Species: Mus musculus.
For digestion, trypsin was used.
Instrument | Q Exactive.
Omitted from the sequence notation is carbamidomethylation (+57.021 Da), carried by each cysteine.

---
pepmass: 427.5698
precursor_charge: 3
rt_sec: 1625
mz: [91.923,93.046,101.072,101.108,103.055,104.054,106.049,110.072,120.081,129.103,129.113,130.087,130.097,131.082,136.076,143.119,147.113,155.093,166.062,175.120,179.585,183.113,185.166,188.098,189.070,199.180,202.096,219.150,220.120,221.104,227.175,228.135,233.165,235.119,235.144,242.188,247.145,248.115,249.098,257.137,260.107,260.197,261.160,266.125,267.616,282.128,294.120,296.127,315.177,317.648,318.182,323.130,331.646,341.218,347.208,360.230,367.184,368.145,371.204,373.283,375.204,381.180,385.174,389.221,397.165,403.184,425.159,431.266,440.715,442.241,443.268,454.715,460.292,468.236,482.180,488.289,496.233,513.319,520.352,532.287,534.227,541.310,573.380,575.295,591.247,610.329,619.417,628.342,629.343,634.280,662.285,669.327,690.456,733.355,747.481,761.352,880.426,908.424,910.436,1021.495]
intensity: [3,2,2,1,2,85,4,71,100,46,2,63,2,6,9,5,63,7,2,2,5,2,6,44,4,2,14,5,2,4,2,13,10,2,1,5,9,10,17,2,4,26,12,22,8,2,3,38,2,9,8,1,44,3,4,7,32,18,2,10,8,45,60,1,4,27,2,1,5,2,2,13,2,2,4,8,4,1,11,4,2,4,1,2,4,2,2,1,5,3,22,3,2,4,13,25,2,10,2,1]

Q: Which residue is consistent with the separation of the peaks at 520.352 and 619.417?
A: Taking the difference yields 99.065, in agreement with valine (V), residue mass 99.068.

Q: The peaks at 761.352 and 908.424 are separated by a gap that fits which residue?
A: The spacing comes out at 147.072. That corresponds to phenylalanine (F), residue mass 147.068.

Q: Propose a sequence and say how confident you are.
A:
* HQHMGAVFLLK | near certain, 99%

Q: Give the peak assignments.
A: 120.081 -> F immonium | 104.054 -> M immonium | 110.072 -> H immonium | 130.087 -> y(1)-17 | 147.113 -> y(1) | 385.174 -> b(3)-18 | 129.103 -> y(1)-18 | 381.180 -> b(7)(2+) | 331.646 -> b(6)(2+) | 296.127 -> b(5)(2+) | 403.184 -> b(3) | 260.197 -> y(2) | 761.352 -> b(7) | 662.285 -> b(6) | 266.125 -> b(2) | 249.098 -> b(2)-17 | 202.096 -> b(3)(2+) | 228.135 -> int(GAV) | 747.481 -> y(7) | 454.715 -> b(8)(2+) | 261.160 -> int(FL) | 520.352 -> y(4) | 233.165 -> int(FL-28) | 908.424 -> b(8) | 248.115 -> b(2)-18 | 373.283 -> y(3) | 247.145 -> int(VF) | 318.182 -> int(AVF) | 267.616 -> b(4)(2+) | 375.204 -> int(GAVF) | 360.230 -> int(VFL) | 219.150 -> int(VF-28) | 242.188 -> y(2)-18 | 591.247 -> b(5) | 397.165 -> int(QHM) | 733.355 -> a(7) | 260.107 -> int(MGA) | 189.070 -> int(MG) | 199.180 -> int(LL-28) | 101.072 -> Q immonium | 880.426 -> a(8) | 619.417 -> y(5) | 690.456 -> y(6) | 534.227 -> b(4) | 227.175 -> int(LL) | 101.108 -> K immonium | 431.266 -> int(AVFL) | 323.130 -> b(6)-17(2+)

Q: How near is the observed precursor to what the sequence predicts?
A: The mass error is +1.3 ppm, as the calculated m/z is 427.5693.

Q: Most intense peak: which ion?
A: The signal at m/z 120.081 is annotated F immonium: the immonium ion of phenylalanine.